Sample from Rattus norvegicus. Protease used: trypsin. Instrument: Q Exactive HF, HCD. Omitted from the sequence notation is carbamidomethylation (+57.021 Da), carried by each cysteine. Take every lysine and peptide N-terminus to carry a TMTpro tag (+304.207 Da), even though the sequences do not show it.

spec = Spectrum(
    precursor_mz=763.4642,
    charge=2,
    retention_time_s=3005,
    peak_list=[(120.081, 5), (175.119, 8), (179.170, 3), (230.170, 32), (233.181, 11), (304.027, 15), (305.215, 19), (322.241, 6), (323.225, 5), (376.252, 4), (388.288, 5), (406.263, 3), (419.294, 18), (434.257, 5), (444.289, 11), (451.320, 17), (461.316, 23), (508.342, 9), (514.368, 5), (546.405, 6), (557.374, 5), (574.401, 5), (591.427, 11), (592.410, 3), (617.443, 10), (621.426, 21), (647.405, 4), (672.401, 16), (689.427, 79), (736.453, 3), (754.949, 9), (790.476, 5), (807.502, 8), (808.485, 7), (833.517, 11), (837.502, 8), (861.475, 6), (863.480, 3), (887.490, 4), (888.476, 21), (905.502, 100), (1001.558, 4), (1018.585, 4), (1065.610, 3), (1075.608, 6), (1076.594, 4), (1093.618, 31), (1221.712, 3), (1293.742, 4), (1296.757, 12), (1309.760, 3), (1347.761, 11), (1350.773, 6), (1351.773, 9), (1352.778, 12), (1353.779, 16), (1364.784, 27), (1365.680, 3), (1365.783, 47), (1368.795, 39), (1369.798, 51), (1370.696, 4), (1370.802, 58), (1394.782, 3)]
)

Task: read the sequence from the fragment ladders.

Precursor record: m/z 763.4642 | charge 2+ | neutral mass 1524.914 Da.

From the C-terminus, the y series, with water plus one proton (19.018) as its origin:
y1 451.320: +432.302 = K(+304.21)
y2 508.342: +57.022 = G
y3 621.426: +113.084 = L/I
y4 736.453: +115.027 = D
y5 837.502: +101.049 = T
y7 1065.610: +228.108 = possibly D + L/I, or E + V, or M + P
From: last y ion; to: whole peptide (MH+); difference: 460.31 = R with the terminal +304.21

b series, reading in from the N-terminus, initial value a proton (1.007):
b1 461.316: +460.309 = R with the terminal +304.21
b2 574.401: +113.085 = L/I
b3 689.427: +115.026 = D
b4 790.476: +101.049 = T
b5 905.502: +115.026 = D
b6 1018.585: +113.083 = L/I
b7 1075.608: +57.023 = G
Gap between the last b ion and the whole peptide (MH+, less water): 432.30 = K(+304.21)

The sequence assigned to this spectrum is RIDTDLGK, and its computed mass is 1524.912 Da. Caveat: nothing in these steps tells L from I.

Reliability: 0.99
Fragment assignments: 451.320: y1, 508.342: y2, 621.426: y3, 736.453: y4, 837.502: y5, 1065.610: y7, 461.316: b1, 574.401: b2, 689.427: b3, 790.476: b4, 905.502: b5, 1018.585: b6, 1075.608: b7, 557.374: b2-NH3, 672.401: b3-NH3, 887.490: b5-H2O, 888.476: b5-NH3, 1001.558: b6-NH3, 546.405: a2, 754.949: precursor-NH3++, 305.215: intact tag